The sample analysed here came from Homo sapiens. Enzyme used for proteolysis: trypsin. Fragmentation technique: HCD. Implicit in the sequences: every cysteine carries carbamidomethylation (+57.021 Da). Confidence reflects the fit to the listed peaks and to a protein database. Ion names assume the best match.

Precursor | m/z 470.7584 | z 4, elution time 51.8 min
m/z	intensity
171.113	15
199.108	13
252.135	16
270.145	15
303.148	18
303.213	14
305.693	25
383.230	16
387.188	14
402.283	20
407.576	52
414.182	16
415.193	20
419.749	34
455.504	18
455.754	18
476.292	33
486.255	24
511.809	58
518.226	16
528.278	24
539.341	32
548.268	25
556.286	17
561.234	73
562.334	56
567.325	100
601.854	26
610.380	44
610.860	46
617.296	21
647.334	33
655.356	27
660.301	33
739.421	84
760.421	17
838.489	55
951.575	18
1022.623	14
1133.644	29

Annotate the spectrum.
303.213 y2+ | 402.283 y3+ | 539.341 y4+ | 610.380 y5+ | 305.693 y5++ | 739.421 y6+ | 838.489 y7+ | 419.749 y7++ | 951.575 y8+ | 476.292 y8++ | 511.809 y9++ | 562.334 y10++ | 610.860 y11++ | 407.576 y11+++ | 303.148 b2+ | 561.234 b4+ | 660.301 b5+ | 601.854 y11-H2O++ | 414.182 b3-H2O+ | 171.113 internal PT-CO | 199.108 internal PT | 252.135 internal PTA-H2O | 270.145 internal PTA | 383.230 internal PTAL | 387.188 internal KEE | 486.255 internal KEEV

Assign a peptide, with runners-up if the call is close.
[Carbamyl]-MKEEVPTALVEAHVRK 99%

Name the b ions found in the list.
b2, b4 and b5.